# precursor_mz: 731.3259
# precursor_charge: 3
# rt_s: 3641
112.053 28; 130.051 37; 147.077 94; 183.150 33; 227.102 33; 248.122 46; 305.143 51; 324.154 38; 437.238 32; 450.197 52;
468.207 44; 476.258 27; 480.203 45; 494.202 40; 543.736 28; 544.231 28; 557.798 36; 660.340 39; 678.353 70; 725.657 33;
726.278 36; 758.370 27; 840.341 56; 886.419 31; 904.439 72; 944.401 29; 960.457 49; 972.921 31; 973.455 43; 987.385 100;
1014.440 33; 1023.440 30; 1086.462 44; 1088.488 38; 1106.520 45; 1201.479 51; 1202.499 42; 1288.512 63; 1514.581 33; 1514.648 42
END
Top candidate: NDNSHGTNFVDSPEPIYGTQ
Chance of being right: 99%
Modified residues: none
Chemical formula: C93H134N26O36
Monoisotopic mass: 2190.9454 Da
Intensity explained: 74%
Backbone bonds with an ion: 10 of 19
Specificity: one end was not made by the enzyme
Residues the ladder does not order: N1-T7, N8-F9, P13-E14, P15-I16
Identified fragments:
ion	m/z
y1-NH3	130.051
y1	147.077
int. PE	227.102
y2	248.122
y3	305.143
int. PEP	324.154
int. PEPI	437.238
y4-H2O	450.197
y4	468.207
b9++	494.202
b10++	543.736
y6-H2O	660.340
y6	678.353
precursor-NH3+++	725.657
b7	726.278
y8-H2O	886.419
y8	904.439
b17++	944.401
b18++	972.921
y9-H2O	973.455
b9	987.385
b19-H2O++	1014.440
b19++	1023.440
b10	1086.462
y10-H2O	1088.488
y10	1106.520
b11	1201.479
b12	1288.512

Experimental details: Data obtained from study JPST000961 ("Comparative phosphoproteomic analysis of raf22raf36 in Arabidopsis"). Biological source: Arabidopsis thaliana. Proteins were proteolysed with trypsin. MS/MS acquired on TripleTOF 5600.